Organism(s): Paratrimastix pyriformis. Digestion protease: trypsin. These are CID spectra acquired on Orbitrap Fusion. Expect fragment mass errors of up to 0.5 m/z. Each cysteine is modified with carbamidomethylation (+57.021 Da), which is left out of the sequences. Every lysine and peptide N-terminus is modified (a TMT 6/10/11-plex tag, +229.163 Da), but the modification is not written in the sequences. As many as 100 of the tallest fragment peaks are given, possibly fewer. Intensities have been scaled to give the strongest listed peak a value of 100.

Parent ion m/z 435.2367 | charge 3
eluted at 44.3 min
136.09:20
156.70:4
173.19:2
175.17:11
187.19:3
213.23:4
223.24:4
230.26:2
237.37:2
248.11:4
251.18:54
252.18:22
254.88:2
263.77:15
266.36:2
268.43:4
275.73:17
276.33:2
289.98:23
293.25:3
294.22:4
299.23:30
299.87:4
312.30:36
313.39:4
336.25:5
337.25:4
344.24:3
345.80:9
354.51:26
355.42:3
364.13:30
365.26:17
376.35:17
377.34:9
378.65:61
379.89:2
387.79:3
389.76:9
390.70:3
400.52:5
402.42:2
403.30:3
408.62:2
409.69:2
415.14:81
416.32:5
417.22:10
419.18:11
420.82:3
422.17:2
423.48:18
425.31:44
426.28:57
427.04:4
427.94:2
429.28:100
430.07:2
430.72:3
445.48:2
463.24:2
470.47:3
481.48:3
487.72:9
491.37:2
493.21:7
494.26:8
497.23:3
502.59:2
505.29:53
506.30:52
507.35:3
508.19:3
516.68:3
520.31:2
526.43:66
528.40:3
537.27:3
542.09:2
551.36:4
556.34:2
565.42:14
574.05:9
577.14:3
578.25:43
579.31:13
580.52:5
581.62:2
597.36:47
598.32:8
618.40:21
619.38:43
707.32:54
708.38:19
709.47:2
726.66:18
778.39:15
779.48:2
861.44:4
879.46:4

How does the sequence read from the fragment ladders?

For the precursor at m/z 435.2367 in charge state 3+, the neutral mass is 1302.688 Da.

For the y series, read from the C-terminus and start from water plus a proton (19.018):
y1 175.17: +156.15 = R
y2 312.30: +137.13 = H
y3 425.31: +113.01 = L/I
y4 526.43: +101.12 = T
y5 597.36: +70.93 = A
y6 726.66: +129.30 = E
Subtracting the last y ion from MH+: 577.04 = unidentified residues

Start at 1.007 (a proton) and follow the b series from the N-terminus:
b1 344.24: +343.23 = N with the terminal +229.16
b2 415.14: +70.90 = A
b3 578.25: +163.11 = Y
b4 707.32: +129.07 = E
b5 778.39: +71.07 = A
b6 879.46: +101.07 = T
Last b ion to MH+ minus water: 406.22 = unidentified residues

The spectrum is assigned to NAYEATLHR, calculated mass 1302.688 Da. The masses do not tell L from I, so that choice is not read from the ladders.

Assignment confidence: 99%
Fragment annotation: y1 (175.17), y2 (312.30), y3 (425.31), y4 (526.43), y4++ (263.77), y5 (597.36), y5++ (299.23), y6 (726.66), y6++ (364.13), b1 (344.24), b2 (415.14), b3 (578.25), b4 (707.32), b4++ (354.51), b5 (778.39), b5++ (389.76), b6 (879.46), b8++ (565.42), b7-H2O++ (487.72), precursor-H2O+++ (429.28), imm Y (136.09), b2 iso1 (416.32), b3 iso1 (579.31), y5 iso1 (598.32), b4 iso1 (708.38), b5 iso1 (779.48)